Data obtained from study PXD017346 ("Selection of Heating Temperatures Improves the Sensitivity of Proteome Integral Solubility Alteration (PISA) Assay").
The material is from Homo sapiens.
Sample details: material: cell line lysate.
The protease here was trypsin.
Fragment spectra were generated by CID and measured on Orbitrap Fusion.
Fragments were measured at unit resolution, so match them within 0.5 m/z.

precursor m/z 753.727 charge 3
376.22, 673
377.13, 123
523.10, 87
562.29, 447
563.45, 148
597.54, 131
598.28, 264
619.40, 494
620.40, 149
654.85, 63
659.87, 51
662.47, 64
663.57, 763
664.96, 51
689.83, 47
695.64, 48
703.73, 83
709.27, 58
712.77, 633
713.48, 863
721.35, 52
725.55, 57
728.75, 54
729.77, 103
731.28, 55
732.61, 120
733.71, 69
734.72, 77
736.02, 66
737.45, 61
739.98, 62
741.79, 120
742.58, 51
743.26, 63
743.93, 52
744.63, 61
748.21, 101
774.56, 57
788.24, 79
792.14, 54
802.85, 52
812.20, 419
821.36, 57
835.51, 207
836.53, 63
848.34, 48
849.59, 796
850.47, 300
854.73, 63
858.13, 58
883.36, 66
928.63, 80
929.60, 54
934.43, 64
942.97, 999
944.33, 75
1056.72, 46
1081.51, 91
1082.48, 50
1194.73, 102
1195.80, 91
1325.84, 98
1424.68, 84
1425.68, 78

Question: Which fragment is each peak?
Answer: 376.22 -> y1 +K(tmt) | 562.29 -> y2 +W | 619.40 -> y3 +G | 835.51 -> y5 +SE | 689.83 -> y10++ | 1081.51 -> b7 | 1194.73 -> b8 +L | 598.28 -> b8++ | 1325.84 -> b9 +M | 663.57 -> b9++ | 1424.68 -> b10 +V | 712.77 -> b10++ | 849.59 -> b13++ +SEG | 703.73 -> b10-H2O++ | 812.20 -> b12-H2O++ | 377.13 -> y1 isotope | 563.45 -> y2 isotope | 620.40 -> y3 isotope | 836.53 -> y5 isotope | 1082.48 -> b7 isotope | 1195.80 -> b8 isotope | 1425.68 -> b10 isotope

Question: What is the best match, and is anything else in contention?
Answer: (tmt)-LFMEMAELMVSEGWK(tmt)
Confidence: 99%
Other possibilities: n/a